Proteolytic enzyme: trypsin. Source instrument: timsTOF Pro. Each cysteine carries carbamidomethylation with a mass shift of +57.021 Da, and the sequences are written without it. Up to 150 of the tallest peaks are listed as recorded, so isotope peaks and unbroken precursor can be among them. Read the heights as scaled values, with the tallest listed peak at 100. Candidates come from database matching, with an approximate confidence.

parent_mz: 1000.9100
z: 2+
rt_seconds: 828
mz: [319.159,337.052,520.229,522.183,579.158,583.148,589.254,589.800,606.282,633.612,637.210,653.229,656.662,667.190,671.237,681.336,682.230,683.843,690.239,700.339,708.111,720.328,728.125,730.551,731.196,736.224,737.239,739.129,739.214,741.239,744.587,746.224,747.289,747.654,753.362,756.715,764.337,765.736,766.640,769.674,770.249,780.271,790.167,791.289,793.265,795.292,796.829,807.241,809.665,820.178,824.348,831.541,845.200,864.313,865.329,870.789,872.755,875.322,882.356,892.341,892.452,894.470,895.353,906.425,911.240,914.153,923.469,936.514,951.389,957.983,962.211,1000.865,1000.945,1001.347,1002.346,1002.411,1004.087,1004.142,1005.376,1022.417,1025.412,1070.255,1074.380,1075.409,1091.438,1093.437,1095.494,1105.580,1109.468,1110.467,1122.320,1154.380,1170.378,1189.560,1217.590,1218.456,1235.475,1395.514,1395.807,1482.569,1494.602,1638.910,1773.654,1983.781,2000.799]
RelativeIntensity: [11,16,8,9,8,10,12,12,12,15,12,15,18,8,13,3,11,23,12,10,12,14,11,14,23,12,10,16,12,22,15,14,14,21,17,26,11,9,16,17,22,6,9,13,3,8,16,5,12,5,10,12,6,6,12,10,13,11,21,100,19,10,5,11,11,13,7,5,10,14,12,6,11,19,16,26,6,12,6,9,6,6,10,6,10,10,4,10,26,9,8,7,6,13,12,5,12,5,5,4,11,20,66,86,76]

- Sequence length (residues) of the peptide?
  17 amino acid residues.

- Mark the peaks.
  319.159 y3, 520.229 y5, 589.254 b5-17, 606.282 b5, 795.292 y7, 875.322 y8-17, 892.341 y8, 951.389 y16^2, 1091.438 b9-18, 1109.468 b9, 1110.467 b9+i, 1218.456 y11-17, 1235.475 y11, 1395.514 y12, 1482.569 y13, 1773.654 y15, 2000.799 precursor

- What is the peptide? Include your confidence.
  VQYQSCNTQPCDNSDGK
Posterior probability: 99%

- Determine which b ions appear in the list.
  b5 and b9.